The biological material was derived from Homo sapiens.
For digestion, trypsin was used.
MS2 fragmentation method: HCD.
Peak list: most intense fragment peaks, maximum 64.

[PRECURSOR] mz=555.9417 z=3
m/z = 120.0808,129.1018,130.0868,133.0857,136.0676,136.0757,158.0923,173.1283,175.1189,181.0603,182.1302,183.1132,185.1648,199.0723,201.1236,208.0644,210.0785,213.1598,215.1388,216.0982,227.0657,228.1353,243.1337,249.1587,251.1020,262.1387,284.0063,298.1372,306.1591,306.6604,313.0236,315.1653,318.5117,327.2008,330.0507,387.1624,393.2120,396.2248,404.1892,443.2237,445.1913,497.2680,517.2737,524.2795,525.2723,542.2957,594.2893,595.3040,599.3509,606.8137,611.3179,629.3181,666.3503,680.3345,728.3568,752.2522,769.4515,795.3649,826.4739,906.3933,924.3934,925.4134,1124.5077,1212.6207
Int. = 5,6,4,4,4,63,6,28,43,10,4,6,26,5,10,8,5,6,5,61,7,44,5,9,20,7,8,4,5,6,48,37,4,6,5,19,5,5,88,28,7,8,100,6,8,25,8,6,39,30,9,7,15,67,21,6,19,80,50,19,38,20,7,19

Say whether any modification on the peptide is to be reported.
Nope.

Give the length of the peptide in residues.
Length: 14 residues.

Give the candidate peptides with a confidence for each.
SQVQVSLEDYINDR, probability 99%

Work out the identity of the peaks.
136.0757 = immonium Y, 158.0923 = y1-NH3, 173.1283 = SL-CO internal, 175.1189 = y1, 183.1132 = SL-H2O internal, 199.0723 = b2-NH3, 201.1236 = SL internal, 215.1388 = LE-CO internal, 216.0982 = b2, 228.1353 = QV internal, 243.1337 = LE internal, 298.1372 = b3-NH3, 315.1653 = b3, 327.2008 = VQV internal, 387.1624 = y3-NH3, 404.1892 = y3, 443.2237 = b4, 445.1913 = SLED internal, 517.2737 = y4, 524.2795 = b5-H2O, 525.2723 = b5-NH3, 542.2957 = b5, 611.3179 = b6-H2O, 629.3181 = b6, 680.3345 = y5, 795.3649 = y6, 906.3933 = y7-H2O, 924.3934 = y7, 1124.5077 = y9

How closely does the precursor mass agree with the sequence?
A theoretical m/z of 555.9408 puts the error at +1.6 ppm.

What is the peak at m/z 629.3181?
Ion b6 is the peak at m/z 629.3181: the first 6 residues (SQVQVS), charge 1+.

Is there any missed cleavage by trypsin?
No missed sites.

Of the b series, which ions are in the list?
b2, b3, b4, b5 and b6.